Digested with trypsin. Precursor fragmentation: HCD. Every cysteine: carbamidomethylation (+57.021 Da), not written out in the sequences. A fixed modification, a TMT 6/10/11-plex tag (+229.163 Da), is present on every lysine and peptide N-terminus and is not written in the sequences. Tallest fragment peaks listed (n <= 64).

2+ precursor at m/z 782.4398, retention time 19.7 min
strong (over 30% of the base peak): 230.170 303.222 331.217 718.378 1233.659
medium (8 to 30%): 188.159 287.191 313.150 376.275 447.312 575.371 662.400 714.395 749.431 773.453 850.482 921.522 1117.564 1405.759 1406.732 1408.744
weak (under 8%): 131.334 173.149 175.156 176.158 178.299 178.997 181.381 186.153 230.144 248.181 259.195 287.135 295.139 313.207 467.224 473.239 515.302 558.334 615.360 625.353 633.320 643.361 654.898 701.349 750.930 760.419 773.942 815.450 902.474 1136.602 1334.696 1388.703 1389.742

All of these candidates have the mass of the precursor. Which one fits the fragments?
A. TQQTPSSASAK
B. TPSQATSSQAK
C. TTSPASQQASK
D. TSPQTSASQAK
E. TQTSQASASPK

TPSQATSSQAK, labeled B.

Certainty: 0.99
Annotated peaks:
cleaved tag	230.170
b1	331.217
y10	1233.659
a1	303.222
y1	376.275
y2	447.312
y5	749.431
y4	662.400
y6	850.482
y7	921.522
y3	575.371
b5	714.395
b9	1117.564
internal PSQ	313.150
b3	515.302
internal PSQ-18	295.139
b4	643.361
b6	815.450
y9	1136.602
internal SQA	287.135
b7	902.474
b4-18	625.353